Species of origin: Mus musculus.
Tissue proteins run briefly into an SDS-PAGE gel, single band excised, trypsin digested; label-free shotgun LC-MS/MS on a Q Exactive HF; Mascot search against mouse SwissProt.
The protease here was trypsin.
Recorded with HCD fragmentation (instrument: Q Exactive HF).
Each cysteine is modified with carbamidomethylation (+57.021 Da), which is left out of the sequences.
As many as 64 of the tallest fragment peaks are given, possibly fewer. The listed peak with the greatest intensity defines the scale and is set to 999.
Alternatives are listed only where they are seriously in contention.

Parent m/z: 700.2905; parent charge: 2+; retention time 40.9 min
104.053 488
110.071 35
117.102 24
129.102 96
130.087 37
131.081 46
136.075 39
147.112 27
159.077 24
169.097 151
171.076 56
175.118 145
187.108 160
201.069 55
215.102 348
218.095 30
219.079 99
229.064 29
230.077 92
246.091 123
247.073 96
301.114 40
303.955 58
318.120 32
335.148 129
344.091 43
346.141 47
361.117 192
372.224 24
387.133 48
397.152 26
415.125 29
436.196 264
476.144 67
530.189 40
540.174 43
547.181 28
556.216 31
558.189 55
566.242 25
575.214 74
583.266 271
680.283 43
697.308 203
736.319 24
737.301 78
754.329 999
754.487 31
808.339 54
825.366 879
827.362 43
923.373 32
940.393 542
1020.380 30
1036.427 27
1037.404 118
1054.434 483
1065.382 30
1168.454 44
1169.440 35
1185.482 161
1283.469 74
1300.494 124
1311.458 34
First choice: VDMNDAGNFTCR
Certainty: 99%
Modifications: only the fixed ones
Formula: C55H86N18O21S2
Calculated mass: 1398.5656 Da
Explained intensity: 85%
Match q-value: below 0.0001
Source protein: Titin (Ttn, A2ASS6)
Location: 5063-5074
Neutral mass: 1398.566 Da
Residues whose order the peaks leave open: none
Assigned peaks:
104.053 488 Imm-M
110.071 35 ?
117.102 24 ?
129.102 96 ?
130.087 37 ?
131.081 46 ?
136.075 39 ?
147.112 27 ?
159.077 24 ?
169.097 151 ?
171.076 56 ?
175.118 145 y1
187.108 160 a2
201.069 55 ?
215.102 348 b2
218.095 30 internal MN-CO
219.079 99 internal DM-CO
229.064 29 ?
230.077 92 internal ND
246.091 123 internal MN
247.073 96 internal DM
301.114 40 internal NDA
303.955 58 ?
318.120 32 y2-NH3
335.148 129 y2
344.091 43 ?
346.141 47 b3
361.117 192 internal DMN
372.224 24 ?
387.133 48 ?
397.152 26 ?
415.125 29 ?
436.196 264 y3
476.144 67 internal DMND
530.189 40 ?
540.174 43 ?
547.181 28 ?
556.216 31 ?
558.189 55 b5-NH3
566.242 25 y4-NH3
575.214 74 b5
583.266 271 y4
680.283 43 y5-NH3
697.308 203 y5
736.319 24 y6-H2O
737.301 78 y6-NH3
754.329 999 y6
754.487 31 ?
808.339 54 y7-NH3
825.366 879 y7
827.362 43 ?
923.373 32 y8-NH3
940.393 542 y8
1020.380 30 ?
1036.427 27 y9-H2O
1037.404 118 y9-NH3
1054.434 483 y9
1065.382 30 ?
1168.454 44 y10-NH3
1169.440 35 ?
1185.482 161 y10
1283.469 74 y11-NH3
1300.494 124 y11
1311.458 34 ?